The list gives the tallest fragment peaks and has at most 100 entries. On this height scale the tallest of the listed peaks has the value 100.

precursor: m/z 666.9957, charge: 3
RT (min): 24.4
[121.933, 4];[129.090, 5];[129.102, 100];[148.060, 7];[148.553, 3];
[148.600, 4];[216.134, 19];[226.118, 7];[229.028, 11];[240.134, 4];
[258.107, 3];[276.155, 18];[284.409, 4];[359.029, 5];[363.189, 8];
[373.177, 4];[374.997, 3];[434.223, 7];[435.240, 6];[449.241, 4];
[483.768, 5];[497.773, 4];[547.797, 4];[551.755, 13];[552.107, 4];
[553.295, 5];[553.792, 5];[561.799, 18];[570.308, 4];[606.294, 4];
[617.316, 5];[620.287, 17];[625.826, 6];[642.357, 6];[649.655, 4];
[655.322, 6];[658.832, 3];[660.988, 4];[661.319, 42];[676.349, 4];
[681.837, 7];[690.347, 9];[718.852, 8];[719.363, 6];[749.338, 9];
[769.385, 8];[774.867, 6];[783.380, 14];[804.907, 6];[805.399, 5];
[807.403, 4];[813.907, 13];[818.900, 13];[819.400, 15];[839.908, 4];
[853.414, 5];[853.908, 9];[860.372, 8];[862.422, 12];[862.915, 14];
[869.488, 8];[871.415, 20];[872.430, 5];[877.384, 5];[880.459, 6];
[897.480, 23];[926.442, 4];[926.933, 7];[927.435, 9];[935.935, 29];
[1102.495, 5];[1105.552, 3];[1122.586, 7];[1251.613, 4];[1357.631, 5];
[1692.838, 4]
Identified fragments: 148.060 = y1 +E, 276.155 = y2 +K, 363.189 = y3 +S, 434.223 = y4 +A, 620.287 = y6 +GE, 749.338 = y7 +E, 877.384 = y8 +Q, 1102.495 = y10 +PQ, 551.755 = y10(2+), 1357.631 = y13 +PSA, 813.907 = y15(2+) +LR, 871.415 = y16(2+) +D, 935.935 = y17(2+) +E, 373.177 = b3 +KED, 642.357 = b5 +LR, 897.480 = b8 +PSA, 449.241 = b8(2+), 497.773 = b9(2+) +P, 1122.586 = b10 +Q, 561.799 = b10(2+), 625.826 = b11(2+) +Q, 690.347 = b12(2+) +E, 718.852 = b13(2+) +G, 783.380 = b14(2+) +E, 818.900 = b15(2+) +A, 862.422 = b16(2+) +S, 860.372 = y8-NH3, 804.907 = y15-H2O(2+), 805.399 = y15-NH3(2+), 862.915 = y16-NH3(2+), 926.933 = y17-H2O(2+), 927.435 = y17-NH3(2+), 240.134 = b2-H2O, 880.459 = b8-NH3, 1105.552 = b10-NH3, 553.295 = b10-NH3(2+), 617.316 = b11-NH3(2+), 681.837 = b12-NH3(2+), 774.867 = b14-NH3(2+), 853.414 = b16-H2O(2+), 853.908 = b16-NH3(2+), 869.488 = a8, 660.988 = p-H2O(3+), 661.319 = p-NH3(3+), 216.134 = SK internal, 226.118 = PQ internal, 258.107 = QE internal, 553.792 = b10-NH3(2+) isotope, 819.400 = b15(2+) isotope
Matches:
#1 KEDLRPSAPQQEGEASKE, 0.99
PTMs: none; Mass error: -0.1 ppm; Explained intensity: 69%

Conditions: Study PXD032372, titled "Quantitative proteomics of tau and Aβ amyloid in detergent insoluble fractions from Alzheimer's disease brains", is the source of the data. The sample originates from Homo sapiens. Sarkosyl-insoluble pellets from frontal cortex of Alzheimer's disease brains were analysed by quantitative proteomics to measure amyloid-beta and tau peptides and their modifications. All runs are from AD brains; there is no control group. Sample details: material: frontal cortex; clinical group: Alzheimer's disease. Proteins were subjected to digestion with Lys-N. Data were collected with HCD fragmentation on Orbitrap Eclipse.